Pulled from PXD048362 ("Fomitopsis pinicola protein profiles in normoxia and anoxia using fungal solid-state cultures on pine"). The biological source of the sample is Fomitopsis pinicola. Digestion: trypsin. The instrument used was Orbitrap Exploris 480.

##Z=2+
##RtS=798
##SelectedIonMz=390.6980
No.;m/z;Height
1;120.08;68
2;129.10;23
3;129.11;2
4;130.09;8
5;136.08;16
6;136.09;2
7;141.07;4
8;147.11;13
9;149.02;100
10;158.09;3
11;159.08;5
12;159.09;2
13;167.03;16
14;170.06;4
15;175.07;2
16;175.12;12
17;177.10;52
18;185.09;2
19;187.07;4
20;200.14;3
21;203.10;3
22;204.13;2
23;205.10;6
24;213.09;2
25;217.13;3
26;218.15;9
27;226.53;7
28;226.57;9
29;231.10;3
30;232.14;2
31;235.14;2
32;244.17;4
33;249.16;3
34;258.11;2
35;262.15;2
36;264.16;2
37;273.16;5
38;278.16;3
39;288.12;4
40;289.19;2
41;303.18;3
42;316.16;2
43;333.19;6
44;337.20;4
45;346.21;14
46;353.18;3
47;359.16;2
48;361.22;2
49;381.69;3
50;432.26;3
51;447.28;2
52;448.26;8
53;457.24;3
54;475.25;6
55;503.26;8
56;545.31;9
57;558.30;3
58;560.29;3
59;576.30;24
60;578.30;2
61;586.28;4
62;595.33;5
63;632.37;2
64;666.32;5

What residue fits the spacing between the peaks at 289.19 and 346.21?
The separation is 57.02, consistent with glycine (G) at residue mass 57.02.

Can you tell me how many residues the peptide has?
Number of residues: 8.

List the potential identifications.
GFTEGAAK
Certainty: almost certain

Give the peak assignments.
120.08 -> imm F, 129.10 -> y1-H2O, 130.09 -> y1-NH3, 147.11 -> y1, 177.10 -> a2, 200.14 -> y2-H2O, 205.10 -> b2, 218.15 -> y2, 258.11 -> EGA internal, 288.12 -> TEG internal, 289.19 -> y3, 346.21 -> y4, 353.18 -> y7-H2O^2, 359.16 -> TEGA internal, 381.69 -> prec-H2O^2, 457.24 -> y5-H2O, 475.25 -> y5, 576.30 -> y6

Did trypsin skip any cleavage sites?
Zero.

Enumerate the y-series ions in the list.
y1, y2, y3, y4, y5 and y6.

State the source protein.
NAD(P)-binding protein (DAEQUDRAFT_722327, A0A165TBE7, Daedalea quercina), residues 174 to 181; it is shared, with other genes numbering 1.

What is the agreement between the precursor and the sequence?
With a calculated m/z of 390.6980, the error comes to +0.1 ppm.